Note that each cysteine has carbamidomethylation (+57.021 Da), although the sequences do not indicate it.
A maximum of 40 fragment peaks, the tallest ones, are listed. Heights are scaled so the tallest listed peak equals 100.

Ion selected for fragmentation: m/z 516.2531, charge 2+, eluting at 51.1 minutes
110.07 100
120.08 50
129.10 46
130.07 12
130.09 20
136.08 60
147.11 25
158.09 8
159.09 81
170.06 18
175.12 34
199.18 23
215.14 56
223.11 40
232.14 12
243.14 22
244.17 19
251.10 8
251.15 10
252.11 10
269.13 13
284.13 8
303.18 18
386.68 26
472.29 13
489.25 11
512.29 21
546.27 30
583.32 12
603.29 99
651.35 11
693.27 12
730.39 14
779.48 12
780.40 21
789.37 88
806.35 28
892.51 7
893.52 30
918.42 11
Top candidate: LEWGGGEAGR
Estimated confidence: 0.99
PTMs: none
Elemental formula: C44H66N14O15
Calculated monoisotopic mass: 1030.4832 Da
Mass error: +8.2 ppm
Residues the ladder does not order: G6-E7
Fragment matches: y1 at 175.12, y2 at 232.14, y3 at 303.18, y5 at 489.25, y6 at 546.27, y7 at 603.29, y8 at 789.37, y9 at 918.42, b2 at 243.14, y1-NH3 at 158.09, y8-NH3++ at 386.68, a2 at 215.14, imm. W at 159.09

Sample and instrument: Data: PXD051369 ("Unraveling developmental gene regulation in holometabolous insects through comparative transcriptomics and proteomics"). Species: Bombyx mori. Sample conditions: material: whole animal; time: egg, freshly laid (white); stage: egg. Proteolytic enzyme: trypsin. The instrument was Orbitrap Exploris 480, and the fragmentation method was HCD.